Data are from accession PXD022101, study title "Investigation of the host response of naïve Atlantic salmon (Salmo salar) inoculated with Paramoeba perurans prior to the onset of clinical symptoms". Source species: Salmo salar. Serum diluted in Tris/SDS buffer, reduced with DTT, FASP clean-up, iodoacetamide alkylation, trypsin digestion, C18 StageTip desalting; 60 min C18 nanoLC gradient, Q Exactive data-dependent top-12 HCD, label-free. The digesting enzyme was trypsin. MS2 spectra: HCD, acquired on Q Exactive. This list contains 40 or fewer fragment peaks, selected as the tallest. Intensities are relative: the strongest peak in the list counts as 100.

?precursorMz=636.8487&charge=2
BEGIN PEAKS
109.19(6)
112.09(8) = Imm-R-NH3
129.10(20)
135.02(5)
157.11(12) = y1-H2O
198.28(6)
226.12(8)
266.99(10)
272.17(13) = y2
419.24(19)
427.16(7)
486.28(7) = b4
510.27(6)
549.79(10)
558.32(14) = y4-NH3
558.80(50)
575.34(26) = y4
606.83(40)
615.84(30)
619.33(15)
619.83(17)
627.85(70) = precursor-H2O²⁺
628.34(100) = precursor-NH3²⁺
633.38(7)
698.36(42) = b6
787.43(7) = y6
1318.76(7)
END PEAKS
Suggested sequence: SNKRPDFRPR, strong
Modifications: none
Elemental formula: C54H89N21O15
Calculated monoisotopic mass: 1271.6847 Da
Matched intensity: 53%
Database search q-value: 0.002
Order not shown by the fragments: S1-R4, P5-D6, F7-R8, P9-R10